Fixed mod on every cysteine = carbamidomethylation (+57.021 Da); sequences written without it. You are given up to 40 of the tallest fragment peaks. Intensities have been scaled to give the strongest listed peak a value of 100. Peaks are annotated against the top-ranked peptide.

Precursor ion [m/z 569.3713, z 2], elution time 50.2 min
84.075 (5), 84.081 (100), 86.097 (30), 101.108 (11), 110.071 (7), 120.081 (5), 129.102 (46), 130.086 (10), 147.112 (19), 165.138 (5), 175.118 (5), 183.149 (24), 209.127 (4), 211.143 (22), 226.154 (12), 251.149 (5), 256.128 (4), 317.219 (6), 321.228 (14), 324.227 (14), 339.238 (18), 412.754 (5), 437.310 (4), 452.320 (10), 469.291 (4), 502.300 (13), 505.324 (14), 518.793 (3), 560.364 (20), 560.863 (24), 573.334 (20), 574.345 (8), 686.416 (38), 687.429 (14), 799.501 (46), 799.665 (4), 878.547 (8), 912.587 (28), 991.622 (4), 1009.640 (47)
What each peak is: 147.11 (y1+), 317.22 (y3+), 502.30 (y5+), 573.33 (y6+), 686.42 (y7+), 799.50 (y8+), 912.59 (y9+), 1009.64 (y10+), 505.32 (y10++), 226.15 (b2+), 339.24 (b3+), 452.32 (b4+), 878.55 (b9+), 991.62 (b10+), 129.10 (y1-H2O+), 130.09 (y1-NH3+), 209.13 (b2-NH3+), 321.23 (b3-H2O+), 101.11 (a1+), 560.36 (p-H2O++), 560.86 (p-NH3++), 183.15 (int PI-CO), 211.14 (int PI), 324.23 (int PII), 437.31 (int PIIL), 84.08 (immonium K-NH3), 86.10 (immonium L/I)
Proposed peptides:
1. KPIILAGQGLK: 0.99
Monoisotopic mass: 1136.7281 Da; Precursor mass error: -0.1 ppm; Bonds covered: 9 of 10; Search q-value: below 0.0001; Protein: Pyruvate oxidase (BATR1942_20900, A0ABN3ZHM6); Protein positions: 205-215; Organism: Bacillus atrophaeus; Order not fixed by the main ion series: G7-Q8

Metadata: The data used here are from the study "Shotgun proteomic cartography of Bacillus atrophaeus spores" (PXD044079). Organism(s): Bacillus atrophaeus ATCC 9372. Sample conditions: strain: ATCC 9372; material: spores; extract: SDS-PAGE single band, trypsin digest. Proteolytic enzyme: trypsin. Recorded on Q Exactive HF.